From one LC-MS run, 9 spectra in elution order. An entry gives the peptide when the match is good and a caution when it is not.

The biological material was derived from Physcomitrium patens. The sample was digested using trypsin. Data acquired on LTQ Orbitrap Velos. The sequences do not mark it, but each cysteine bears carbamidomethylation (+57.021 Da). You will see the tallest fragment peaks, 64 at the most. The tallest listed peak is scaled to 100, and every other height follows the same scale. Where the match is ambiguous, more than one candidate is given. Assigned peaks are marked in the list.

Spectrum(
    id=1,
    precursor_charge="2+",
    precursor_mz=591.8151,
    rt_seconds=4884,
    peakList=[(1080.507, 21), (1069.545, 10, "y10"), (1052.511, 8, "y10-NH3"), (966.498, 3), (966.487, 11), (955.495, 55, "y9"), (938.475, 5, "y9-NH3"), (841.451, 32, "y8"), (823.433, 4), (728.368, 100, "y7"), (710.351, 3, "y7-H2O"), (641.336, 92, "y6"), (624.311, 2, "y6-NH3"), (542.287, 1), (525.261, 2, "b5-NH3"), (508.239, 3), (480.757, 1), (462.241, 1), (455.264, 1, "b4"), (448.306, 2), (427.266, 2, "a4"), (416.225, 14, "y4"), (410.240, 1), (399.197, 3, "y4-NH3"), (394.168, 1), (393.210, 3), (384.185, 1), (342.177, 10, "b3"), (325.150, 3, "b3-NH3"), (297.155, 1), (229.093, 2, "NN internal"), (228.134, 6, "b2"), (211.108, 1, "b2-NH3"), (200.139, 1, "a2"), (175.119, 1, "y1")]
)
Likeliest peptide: LNNLSPQPGSR (0.99)
Formula: C49H83N17O17
Intensity explained: 87%
Cleavages seen: 7 of 10

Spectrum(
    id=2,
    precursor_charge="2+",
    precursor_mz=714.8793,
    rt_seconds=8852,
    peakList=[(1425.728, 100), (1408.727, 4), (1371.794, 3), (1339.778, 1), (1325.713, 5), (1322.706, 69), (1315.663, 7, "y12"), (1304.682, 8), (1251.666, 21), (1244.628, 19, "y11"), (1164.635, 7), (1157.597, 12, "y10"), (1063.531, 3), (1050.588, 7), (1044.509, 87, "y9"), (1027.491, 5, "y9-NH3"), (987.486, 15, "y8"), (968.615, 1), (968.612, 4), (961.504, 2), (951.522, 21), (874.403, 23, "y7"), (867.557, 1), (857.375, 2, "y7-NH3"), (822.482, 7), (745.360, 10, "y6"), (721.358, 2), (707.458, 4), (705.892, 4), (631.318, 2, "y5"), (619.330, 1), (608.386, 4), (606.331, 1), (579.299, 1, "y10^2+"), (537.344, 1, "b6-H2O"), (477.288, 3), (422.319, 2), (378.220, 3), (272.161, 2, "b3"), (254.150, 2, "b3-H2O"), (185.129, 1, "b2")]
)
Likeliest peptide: LASIGLENNEVNR (0.99)
Formula: C59H101N19O22
Intensity explained: 40%
Cleavages seen: 8 of 12

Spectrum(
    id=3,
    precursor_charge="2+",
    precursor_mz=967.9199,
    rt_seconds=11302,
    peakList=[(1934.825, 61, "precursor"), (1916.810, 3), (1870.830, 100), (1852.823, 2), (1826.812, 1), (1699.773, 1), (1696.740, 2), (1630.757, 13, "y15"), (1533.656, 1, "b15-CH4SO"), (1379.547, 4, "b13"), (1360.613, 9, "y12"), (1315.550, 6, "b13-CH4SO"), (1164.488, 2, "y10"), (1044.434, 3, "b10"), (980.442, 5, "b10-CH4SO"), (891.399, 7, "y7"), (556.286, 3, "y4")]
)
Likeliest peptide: (+42.01)-M(+15.99)DGGRPVGTDGYDFAYR (0.90)
Formula: C83H119N23O29S
Intensity explained: 51%
Cleavages seen: 5 of 16
Source protein: Transmembrane protein (LOC112280708, A0A2K1KWB5)

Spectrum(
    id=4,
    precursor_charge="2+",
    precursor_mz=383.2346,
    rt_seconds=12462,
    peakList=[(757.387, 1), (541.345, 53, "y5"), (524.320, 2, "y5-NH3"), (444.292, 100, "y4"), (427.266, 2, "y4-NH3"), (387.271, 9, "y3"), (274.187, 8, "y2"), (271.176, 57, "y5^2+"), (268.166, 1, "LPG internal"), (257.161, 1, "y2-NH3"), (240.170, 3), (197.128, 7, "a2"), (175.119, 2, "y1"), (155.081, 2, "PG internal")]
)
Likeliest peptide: (-17.03)-QLPGIVR (0.99)
Formula: C35H60N10O9
Intensity explained: 98%
Cleavages seen: 5 of 6

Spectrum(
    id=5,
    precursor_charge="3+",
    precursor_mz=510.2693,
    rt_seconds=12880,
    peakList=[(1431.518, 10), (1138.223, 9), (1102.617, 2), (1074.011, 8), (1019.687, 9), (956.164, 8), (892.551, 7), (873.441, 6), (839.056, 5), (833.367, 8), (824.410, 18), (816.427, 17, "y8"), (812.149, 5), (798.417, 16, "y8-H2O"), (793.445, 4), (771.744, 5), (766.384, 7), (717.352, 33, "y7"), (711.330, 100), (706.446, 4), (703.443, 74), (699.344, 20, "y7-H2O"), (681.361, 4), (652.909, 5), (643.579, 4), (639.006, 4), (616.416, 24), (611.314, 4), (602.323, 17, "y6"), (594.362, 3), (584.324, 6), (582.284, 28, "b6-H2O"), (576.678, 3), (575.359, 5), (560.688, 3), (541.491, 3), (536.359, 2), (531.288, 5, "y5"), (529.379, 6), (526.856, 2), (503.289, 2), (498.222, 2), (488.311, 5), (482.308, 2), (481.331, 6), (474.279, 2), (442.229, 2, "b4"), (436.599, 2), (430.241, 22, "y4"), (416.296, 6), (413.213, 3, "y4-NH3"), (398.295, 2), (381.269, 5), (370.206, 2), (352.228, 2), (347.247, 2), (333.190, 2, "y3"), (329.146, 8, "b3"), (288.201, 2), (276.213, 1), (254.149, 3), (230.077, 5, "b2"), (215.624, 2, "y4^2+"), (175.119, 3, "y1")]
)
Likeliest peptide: NDVLGTIVDATPASR (0.99)
Formula: C64H109N19O24
Intensity explained: 31%
Cleavages seen: 10 of 14
Source protein: Uncharacterized protein (LOC112287209, A0A2K1LBN7)

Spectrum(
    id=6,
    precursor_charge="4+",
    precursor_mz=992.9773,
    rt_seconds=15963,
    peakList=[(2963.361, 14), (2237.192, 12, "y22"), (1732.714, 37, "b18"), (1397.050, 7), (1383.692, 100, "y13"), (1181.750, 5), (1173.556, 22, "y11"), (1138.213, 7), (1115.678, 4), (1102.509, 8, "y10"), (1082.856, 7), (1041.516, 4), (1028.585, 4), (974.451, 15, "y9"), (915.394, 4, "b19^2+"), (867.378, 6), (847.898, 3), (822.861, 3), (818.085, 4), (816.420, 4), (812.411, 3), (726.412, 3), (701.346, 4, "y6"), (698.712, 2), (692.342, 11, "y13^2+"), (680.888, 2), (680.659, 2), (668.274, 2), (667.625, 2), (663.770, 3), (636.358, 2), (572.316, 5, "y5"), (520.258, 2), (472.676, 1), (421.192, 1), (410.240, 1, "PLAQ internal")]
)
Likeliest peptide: (-17.03)-QNAPSTPHSPPGM(+15.99)SGSEAPLGVISSTVPLAQGSEEPVSNR (0.60)

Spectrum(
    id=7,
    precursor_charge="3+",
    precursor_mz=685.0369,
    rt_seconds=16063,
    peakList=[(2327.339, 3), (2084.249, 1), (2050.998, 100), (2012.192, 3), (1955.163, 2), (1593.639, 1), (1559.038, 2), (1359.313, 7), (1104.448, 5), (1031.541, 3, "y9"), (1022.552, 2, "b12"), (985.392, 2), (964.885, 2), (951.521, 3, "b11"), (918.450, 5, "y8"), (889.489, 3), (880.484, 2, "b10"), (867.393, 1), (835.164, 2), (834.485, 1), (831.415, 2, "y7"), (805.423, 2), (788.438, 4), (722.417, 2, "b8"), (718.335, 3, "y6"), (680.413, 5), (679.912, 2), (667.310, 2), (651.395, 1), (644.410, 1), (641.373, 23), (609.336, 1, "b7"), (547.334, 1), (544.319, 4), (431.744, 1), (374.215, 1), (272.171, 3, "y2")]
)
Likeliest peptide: NPLVGGAITGAALSLTETDPR (0.90)
Formula: C88H149N25O31
Intensity explained: 12%
Cleavages seen: 9 of 20

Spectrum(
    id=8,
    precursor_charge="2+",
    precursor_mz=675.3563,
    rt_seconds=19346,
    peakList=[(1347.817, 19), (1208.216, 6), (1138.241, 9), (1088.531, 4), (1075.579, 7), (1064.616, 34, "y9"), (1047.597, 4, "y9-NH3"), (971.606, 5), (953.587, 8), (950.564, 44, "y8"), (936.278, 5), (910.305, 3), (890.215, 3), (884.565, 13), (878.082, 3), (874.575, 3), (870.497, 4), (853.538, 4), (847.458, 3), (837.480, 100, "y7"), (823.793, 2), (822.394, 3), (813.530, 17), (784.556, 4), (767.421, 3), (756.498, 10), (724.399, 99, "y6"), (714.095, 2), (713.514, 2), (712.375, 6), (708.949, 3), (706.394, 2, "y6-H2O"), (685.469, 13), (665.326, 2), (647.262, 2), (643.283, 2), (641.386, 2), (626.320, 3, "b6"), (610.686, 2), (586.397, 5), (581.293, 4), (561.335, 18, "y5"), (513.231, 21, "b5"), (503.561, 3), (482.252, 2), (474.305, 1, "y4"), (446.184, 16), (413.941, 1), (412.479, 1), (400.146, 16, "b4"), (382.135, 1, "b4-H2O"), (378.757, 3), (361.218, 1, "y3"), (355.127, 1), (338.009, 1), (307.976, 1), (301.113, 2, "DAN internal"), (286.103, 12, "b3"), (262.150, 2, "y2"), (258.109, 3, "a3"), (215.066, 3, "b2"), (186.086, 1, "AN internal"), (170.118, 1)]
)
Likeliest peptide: (+42.01)-GDANLIYSLVSR (0.99)
Formula: C59H96N16O20
Intensity explained: 63%
Cleavages seen: 9 of 11
Source protein: Uncharacterized protein (LOC112291720, A9TMZ3)

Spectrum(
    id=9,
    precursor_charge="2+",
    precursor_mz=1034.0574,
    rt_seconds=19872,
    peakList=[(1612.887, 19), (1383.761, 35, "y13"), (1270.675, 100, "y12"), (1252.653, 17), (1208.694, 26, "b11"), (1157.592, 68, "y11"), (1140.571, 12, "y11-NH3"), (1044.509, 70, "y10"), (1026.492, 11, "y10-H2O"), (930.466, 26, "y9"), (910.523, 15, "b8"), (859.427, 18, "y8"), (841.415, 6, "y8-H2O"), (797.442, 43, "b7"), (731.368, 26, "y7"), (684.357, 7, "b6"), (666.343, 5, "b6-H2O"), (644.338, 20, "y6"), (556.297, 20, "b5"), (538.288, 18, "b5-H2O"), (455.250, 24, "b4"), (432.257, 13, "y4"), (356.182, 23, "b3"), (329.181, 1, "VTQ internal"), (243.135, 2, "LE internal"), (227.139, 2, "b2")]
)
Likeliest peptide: (+42.01)-ALEVTQILLNAQSPDGTVR (0.99)
Formula: C89H151N25O31
Intensity explained: 94%
Cleavages seen: 13 of 18